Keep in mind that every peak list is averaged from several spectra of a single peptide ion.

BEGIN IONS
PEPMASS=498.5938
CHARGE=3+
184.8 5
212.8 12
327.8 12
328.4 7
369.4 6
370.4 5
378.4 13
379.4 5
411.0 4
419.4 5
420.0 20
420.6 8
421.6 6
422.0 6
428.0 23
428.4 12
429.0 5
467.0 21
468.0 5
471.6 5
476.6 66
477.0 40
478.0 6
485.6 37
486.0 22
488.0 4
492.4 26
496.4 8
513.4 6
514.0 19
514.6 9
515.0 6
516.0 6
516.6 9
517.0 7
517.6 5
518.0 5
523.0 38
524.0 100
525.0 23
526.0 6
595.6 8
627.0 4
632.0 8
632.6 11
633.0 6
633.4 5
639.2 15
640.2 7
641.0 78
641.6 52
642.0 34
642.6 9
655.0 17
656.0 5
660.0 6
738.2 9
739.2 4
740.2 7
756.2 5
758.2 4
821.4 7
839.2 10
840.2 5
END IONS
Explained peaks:
* 467.0 = y3 +YER
* 524.0 = y4 +G
* 655.0 = y5 +M
* 756.2 = y6 +T
* 378.4 = y6^2
* 428.0 = y7^2 +V
* 641.0 = y11^2
* 212.8 = b2 +VL
* 639.2 = b6
* 738.2 = b7 +V
* 839.2 = b8 +T
* 420.0 = b8^2
* 485.6 = b9^2 +M
* 514.0 = b10^2 +G
* 595.6 = b11^2 +Y
* 476.6 = b9-H2O^2
* 632.6 = y11-NH3^2 or y11-H2O^2
* 468.0 = y3 isotope
* 525.0 = y4 isotope
* 640.2 = b6 isotope
* 656.0 = y5 isotope
* 739.2 = b7 isotope
* 840.2 = b8 isotope
Proposed peptide: VLPSLEVTMGYER
Reliability: almost certain
Calculated mass: 1492.7596 Da | Share of listed intensity explained: 54% | Bonds covered: 7 of 12 | Protein match: ES1 protein, mitochondrial (es1, Q90257) | Protein positions: 183-195 | Taxon: Danio rerio

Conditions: The sample under study is from Danio rerio. MS/MS fragmentation: CID. Fragments were measured at unit resolution, so match them within 0.5 m/z.